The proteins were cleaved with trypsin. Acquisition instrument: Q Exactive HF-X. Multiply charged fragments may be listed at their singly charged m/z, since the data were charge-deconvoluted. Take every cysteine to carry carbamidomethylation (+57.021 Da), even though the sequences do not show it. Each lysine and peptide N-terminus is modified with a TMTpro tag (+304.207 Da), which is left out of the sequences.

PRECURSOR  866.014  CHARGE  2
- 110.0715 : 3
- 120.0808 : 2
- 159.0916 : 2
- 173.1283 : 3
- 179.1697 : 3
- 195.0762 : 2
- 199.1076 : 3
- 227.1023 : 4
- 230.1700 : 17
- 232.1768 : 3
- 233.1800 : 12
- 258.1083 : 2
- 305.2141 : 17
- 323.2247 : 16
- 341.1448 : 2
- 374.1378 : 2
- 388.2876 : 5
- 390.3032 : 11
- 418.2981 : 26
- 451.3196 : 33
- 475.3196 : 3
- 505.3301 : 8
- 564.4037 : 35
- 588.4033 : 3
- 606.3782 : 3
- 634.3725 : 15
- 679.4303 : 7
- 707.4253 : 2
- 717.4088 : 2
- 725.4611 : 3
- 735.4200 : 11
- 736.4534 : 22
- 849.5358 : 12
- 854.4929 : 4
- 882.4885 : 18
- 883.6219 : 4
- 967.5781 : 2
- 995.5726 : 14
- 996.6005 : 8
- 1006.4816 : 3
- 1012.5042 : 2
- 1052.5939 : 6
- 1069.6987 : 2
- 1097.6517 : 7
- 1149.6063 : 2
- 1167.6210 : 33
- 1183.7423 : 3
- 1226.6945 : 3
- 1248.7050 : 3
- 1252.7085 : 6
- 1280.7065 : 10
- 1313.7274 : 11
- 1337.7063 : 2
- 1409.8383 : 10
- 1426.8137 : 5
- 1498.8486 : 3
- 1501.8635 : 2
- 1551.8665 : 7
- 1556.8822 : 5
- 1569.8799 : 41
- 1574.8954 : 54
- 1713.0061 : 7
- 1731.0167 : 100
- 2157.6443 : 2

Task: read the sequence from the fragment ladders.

The precursor, m/z 866.014 with charge state 2+, has neutral mass 1730.013 Da.

y ions in order from the C-terminus, measured from water plus a proton (19.018):
y1 451.3196: +432.3018 = K(+304.21)
y2 564.4037: +113.0841 = L/I
y3 679.4303: +115.0266 = D
y4 736.4534: +57.0231 = G
y5 849.5358: +113.0824 = L/I
y6 996.6005: +147.0647 = F
y7 1097.6517: +101.0512 = T
y8 1226.6945: +129.0428 = E
y9 1313.7274: +87.0329 = S
Intact peptide (MH+) less the final y ion: 417.29 = L/I with the terminal +304.21

b-ion ladder, read starting at the N-terminus, from a single proton (1.007):
b1 418.2981: +417.2908 = L/I with the terminal +304.21
b2 505.3301: +87.0320 = S
b3 634.3725: +129.0424 = E
b4 735.4200: +101.0475 = T
b5 882.4885: +147.0685 = F
b6 995.5726: +113.0841 = L/I
b7 1052.5939: +57.0213 = G
b8 1167.6210: +115.0271 = D
b9 1280.7065: +113.0855 = L/I
Gap between the last b ion and the whole peptide (MH+, less water): 432.30 = K(+304.21)

The spectrum is assigned to LSETFLGDIK, calculated mass 1730.011 Da. The ladders do not distinguish L from I.

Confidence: confident
Fragment assignments: imm(F) at 120.08, cleaved tag at 305.21, a1 at 390.30, b1 at 418.30, y1 at 451.32, b2 at 505.33, y2 at 564.40, a3 at 606.38, b3 at 634.37, y3 at 679.43, a4 at 707.43, b4-18 at 717.41, b4 at 735.42, y4 at 736.45, y5 at 849.54, a5 at 854.49, b5 at 882.49, a6 at 967.58, b6 at 995.57, y6 at 996.60, b7 at 1052.59, y7 at 1097.65, b8-18 at 1149.61, b8 at 1167.62, y8 at 1226.69, a9 at 1252.71, b9 at 1280.71, y9 at 1313.73, precursor at 1731.02